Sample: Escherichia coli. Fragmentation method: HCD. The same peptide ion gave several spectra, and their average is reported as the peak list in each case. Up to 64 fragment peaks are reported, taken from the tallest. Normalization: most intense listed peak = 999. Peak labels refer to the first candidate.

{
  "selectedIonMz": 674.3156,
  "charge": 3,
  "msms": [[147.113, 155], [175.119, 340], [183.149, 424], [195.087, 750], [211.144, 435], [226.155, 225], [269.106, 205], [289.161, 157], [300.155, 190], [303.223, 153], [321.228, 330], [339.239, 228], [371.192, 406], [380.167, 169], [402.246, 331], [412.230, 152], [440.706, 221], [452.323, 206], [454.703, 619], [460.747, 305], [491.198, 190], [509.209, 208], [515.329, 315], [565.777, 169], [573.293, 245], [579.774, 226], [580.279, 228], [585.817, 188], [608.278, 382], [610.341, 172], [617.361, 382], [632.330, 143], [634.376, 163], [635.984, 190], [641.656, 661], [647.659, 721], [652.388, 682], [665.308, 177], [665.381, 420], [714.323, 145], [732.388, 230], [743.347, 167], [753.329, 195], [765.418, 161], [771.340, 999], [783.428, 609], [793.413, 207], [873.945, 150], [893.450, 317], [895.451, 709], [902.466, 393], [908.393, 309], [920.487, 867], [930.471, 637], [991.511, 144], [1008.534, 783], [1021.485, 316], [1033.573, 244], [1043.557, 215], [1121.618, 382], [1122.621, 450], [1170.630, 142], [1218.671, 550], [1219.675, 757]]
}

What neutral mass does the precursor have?
Multiplying (m/z − 1.00728) by 3 gives a neutral mass of 2019.925 Da.

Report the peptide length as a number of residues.
Peptide length = 17 residues.

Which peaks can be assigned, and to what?
175.119 is y1; 289.161 is y3; 402.246 is y4; 515.329 is y5; 195.087 is b2; 380.167 is b4; 509.209 is b5; 608.278 is b6; 771.340 is b7; 908.393 is b8; 454.703 is b8++; 1021.485 is b9; 579.774 is b10++; 491.198 is b5-H2O; 753.329 is b7-H2O; 580.279 is a6; 743.347 is a7; 641.656 is p-H3PO4+++

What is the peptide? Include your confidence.
HGGQEVYHIHMH(+79.97)LLGGR [very strong, 99%]

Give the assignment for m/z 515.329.
m/z: 515.329 | Ion: y5 | Description: the last 5 residues (LLGGR), charge 1+

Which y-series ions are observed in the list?
y1, y3, y4 and y5.

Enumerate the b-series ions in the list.
b2, b4, b5, b6, b7, b8, b9 and b10.

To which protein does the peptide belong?
Purine nucleoside phosphoramidase (hinT, P0ACE7), residues 92 to 108.